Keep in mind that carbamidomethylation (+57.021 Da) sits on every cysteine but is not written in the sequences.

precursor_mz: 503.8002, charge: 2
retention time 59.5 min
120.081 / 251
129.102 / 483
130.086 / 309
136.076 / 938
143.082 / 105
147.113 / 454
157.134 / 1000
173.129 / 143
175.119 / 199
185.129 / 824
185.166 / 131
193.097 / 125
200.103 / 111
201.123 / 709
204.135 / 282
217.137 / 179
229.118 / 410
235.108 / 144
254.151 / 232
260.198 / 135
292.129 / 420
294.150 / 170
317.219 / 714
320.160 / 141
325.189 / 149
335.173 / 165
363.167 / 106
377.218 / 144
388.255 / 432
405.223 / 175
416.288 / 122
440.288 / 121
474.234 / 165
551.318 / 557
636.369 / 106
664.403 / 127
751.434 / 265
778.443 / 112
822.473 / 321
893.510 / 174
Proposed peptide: LAASIYAGLK, firm, 99%
PTMs: none; Molecular formula: C47H79N11O13; Error: -0.0 ppm; Intensity explained: 71%; Bonds covered: 9 of 9; Source protein: N-acetylmuramoyl-L-alanine amidase (amiB, B4F202); Neutral mass: 1005.586 Da; Stretches of unproven order: none
Fragment ions:
120.081 / 251 unassigned
129.102 / 483 y1-H2O
130.086 / 309 y1-NH3
136.076 / 938 imm. Y
143.082 / 105 int AA
147.113 / 454 y1
157.134 / 1000 a2
173.129 / 143 int SI-CO
175.119 / 199 unassigned
185.129 / 824 b2
185.166 / 131 unassigned
193.097 / 125 unassigned
200.103 / 111 unassigned
201.123 / 709 int SI
204.135 / 282 unassigned
217.137 / 179 unassigned
229.118 / 410 unassigned
235.108 / 144 int YA
254.151 / 232 unassigned
260.198 / 135 y2
292.129 / 420 int YAG
294.150 / 170 unassigned
317.219 / 714 y3
320.160 / 141 unassigned
325.189 / 149 b4-H2O
335.173 / 165 unassigned
363.167 / 106 unassigned
377.218 / 144 unassigned
388.255 / 432 y4
405.223 / 175 unassigned
416.288 / 122 unassigned
440.288 / 121 unassigned
474.234 / 165 unassigned
551.318 / 557 y5
636.369 / 106 unassigned
664.403 / 127 y6
751.434 / 265 y7
778.443 / 112 unassigned
822.473 / 321 y8
893.510 / 174 y9

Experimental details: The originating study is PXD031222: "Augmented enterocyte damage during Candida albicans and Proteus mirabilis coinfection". Species in the dataset: Candida albicans and Proteus mirabilis HI4320. Enzymatic digestion was performed using trypsin. Note that the instrument was Q Exactive HF.